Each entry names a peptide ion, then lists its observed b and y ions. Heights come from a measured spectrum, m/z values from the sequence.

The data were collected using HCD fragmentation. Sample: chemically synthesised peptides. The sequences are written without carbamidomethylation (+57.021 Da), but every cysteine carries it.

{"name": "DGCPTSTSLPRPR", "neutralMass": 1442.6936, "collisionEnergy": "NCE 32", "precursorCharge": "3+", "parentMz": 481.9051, "peaks": [[173.056,5,"b2"],[175.119,4,"y1"],[272.172,2,"y2"],[333.086,10,"b3"],[457.264,9,"y8²⁺"],[507.788,13,"y9²⁺"],[525.326,4,"y4"],[556.315,100,"y10²⁺"],[636.330,3,"y11²⁺"],[725.442,2,"y6"],[913.521,2,"y8"],[1014.569,1,"y9"]]}

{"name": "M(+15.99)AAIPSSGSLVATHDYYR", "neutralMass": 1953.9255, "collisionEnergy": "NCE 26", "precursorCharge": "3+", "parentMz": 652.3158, "peaks": [[175.119,2,"y1"],[219.080,17,"b2"],[290.117,21,"b3"],[403.201,8,"b4"],[501.246,3,"y3"],[616.273,1,"y4"],[641.315,1,"y11²⁺"],[684.831,3,"y12²⁺"],[728.347,3,"y13²⁺"],[753.331,2,"y5"],[776.873,100,"y14²⁺"],[833.415,17,"y15²⁺"],[854.379,3,"y6"],[868.934,7,"y16²⁺"],[904.452,2,"y17²⁺"],[925.416,8,"y7"],[1024.485,4,"y8"],[1281.622,1,"y11"],[1455.686,1,"y13"]]}

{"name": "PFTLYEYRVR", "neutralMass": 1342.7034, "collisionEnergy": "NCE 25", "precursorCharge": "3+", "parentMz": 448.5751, "peaks": [[175.119,2,"y1"],[245.128,9,"b2"],[297.180,14,"y4²⁺"],[346.176,2,"b3"],[443.233,9,"y6²⁺"],[499.775,10,"y7²⁺"],[550.298,100,"y8²⁺"],[623.833,85,"y9²⁺"]]}

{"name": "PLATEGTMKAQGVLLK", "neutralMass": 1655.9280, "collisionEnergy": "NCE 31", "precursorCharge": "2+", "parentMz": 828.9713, "peaks": [[147.113,79,"y1"],[211.144,74,"b2"],[260.197,51,"y2"],[282.181,43,"b3"],[373.281,39,"y3"],[512.271,36,"b5"],[529.371,15,"y5"],[642.834,14,"b13²⁺"],[688.384,67,"y13²⁺"],[699.376,38,"b14²⁺"],[723.903,100,"y14²⁺"],[780.445,37,"y15²⁺"],[801.381,52,"b8"],[1088.650,14,"y10"],[1145.671,76,"y11"],[1274.714,36,"y12"],[1375.761,35,"y13"],[1446.798,17,"y14"]]}

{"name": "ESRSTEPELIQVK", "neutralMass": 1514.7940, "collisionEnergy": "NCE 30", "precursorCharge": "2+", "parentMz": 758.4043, "peaks": [[147.113,64,"y1"],[246.181,63,"y2"],[374.240,36,"y3"],[487.324,19,"y4"],[515.246,71,"b9²⁺"],[571.788,36,"b10²⁺"],[600.408,12,"y5"],[635.817,18,"b11²⁺"],[690.305,57,"b6"],[693.883,45,"y12²⁺"],[729.451,12,"y6"],[826.503,24,"y7"],[1029.485,100,"b9"],[1142.569,100,"b10"],[1270.627,67,"b11"],[1369.696,25,"b12"]]}

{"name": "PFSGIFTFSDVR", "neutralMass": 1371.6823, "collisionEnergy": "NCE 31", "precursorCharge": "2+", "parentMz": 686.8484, "peaks": [[175.119,9,"y1"],[245.128,64,"b2"],[274.187,100,"y2"],[332.160,29,"b3"],[389.182,38,"b4"],[476.246,8,"y4"],[502.266,22,"b5"],[623.315,15,"y5"],[638.322,1,"y11²⁺"],[649.334,6,"b6"],[724.362,31,"y6"],[750.382,2,"b7"],[871.431,78,"y7"],[984.515,10,"y8"],[1041.536,24,"y9"],[1099.510,6,"b10"],[1128.568,83,"y10"],[1275.637,21,"y11"]]}